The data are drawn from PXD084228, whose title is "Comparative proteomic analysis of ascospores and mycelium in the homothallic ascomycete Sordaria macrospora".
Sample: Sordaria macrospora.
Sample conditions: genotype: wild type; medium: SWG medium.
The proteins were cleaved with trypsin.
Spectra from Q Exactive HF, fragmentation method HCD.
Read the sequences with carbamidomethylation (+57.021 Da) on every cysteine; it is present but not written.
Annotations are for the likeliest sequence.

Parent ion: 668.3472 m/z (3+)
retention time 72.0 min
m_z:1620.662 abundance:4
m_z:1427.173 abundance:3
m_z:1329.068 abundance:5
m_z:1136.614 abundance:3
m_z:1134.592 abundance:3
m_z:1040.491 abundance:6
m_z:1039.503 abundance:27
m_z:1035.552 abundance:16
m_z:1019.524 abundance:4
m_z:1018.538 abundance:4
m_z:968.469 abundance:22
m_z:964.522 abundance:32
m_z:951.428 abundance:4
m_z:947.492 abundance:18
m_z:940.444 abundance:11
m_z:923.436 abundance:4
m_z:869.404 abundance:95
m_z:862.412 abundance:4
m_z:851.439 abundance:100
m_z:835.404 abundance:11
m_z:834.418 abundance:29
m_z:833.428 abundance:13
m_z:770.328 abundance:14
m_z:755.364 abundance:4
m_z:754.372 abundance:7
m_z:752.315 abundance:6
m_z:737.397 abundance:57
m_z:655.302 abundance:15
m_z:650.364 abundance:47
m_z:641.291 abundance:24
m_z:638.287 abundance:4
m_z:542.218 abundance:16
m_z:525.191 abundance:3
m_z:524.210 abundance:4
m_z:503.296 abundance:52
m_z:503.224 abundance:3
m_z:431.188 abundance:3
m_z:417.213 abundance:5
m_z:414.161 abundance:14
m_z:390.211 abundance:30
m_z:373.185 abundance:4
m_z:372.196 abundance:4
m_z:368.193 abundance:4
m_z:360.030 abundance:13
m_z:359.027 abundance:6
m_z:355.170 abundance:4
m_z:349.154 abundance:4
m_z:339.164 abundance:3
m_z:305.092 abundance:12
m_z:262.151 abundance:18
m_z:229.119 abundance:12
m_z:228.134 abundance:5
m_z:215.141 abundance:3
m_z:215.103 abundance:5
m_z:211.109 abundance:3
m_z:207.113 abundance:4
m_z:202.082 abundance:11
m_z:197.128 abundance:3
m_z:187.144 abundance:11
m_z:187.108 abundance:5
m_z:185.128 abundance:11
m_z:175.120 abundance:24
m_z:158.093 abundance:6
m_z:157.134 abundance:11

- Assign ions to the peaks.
  175.120 -> y1 +R | 262.151 -> y2 +S | 390.211 -> y3 +Q | 503.296 -> y4 +L | 650.364 -> y5 +F | 737.397 -> y6 +S | 851.439 -> y7 +N | 964.522 -> y8 +L | 1035.552 -> y9 +A | 197.128 -> b2 +VP | 641.291 -> b6 | 754.372 -> b7 +I | 869.404 -> b8 +D | 968.469 -> b9 +V | 1039.503 -> b10 +A | 158.093 -> y1-NH3 | 372.196 -> y3-H2O | 373.185 -> y3-NH3 | 833.428 -> y7-H2O | 834.418 -> y7-NH3 | 417.213 -> y7-H2O^2 | 947.492 -> y8-NH3 | 1018.538 -> y9-NH3 | 1134.592 -> b11-H2O | 157.134 -> AL-CO internal | 185.128 -> AL internal | 187.108 -> DV-CO internal | 202.082 -> SN internal | 215.103 -> DV internal | 228.134 -> LN internal | 229.119 -> ID internal | 349.154 -> NSF internal | 414.161 -> PSND internal | 542.218 -> PSNDQ internal | 655.302 -> PSNDQI internal

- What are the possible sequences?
  VPSNDQIDVALNSFLQSR
Reliability: 0.99

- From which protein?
  DNA ligase (SMACR_00082, A0A8S8ZKB7), residues 41 to 58.

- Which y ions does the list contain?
  y1, y2, y3, y4, y5, y6, y7, y8 and y9.